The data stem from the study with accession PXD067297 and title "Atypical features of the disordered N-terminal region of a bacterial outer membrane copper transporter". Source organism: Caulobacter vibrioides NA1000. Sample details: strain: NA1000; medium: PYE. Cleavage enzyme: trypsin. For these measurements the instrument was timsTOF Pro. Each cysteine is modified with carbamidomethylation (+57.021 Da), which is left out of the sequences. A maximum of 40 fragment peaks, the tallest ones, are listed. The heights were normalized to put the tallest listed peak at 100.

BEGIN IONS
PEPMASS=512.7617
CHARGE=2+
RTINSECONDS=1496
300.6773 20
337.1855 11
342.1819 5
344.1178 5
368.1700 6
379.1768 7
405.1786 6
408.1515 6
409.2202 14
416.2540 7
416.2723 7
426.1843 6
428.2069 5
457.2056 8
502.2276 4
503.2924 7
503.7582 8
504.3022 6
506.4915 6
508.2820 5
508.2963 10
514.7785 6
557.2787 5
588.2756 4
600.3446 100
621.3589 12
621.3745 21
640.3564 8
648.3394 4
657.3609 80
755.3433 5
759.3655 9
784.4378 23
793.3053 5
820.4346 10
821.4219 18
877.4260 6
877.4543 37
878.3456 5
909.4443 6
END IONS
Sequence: FGYGPSIGAR, 0.99
PTMs: none; Formula: C47H69N13O13; Theoretical neutral mass: 1023.5138 Da; Error: -4.8 ppm; Explained intensity: 53%; Backbone bonds with an ion: 6 of 9; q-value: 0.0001; Taxon: Caulobacter vibrioides; Neutral mass: 1023.509 Da; Order not shown by the fragments: I7-R10
Fragment ions: 300.6773: y6²⁺; 405.1786: internal YGPS; 416.2540: y4; 503.2924: y5; 503.7582: parent-H2O²⁺; 600.3446: y6; 657.3609: y7; 820.4346: y8; 877.4543: y9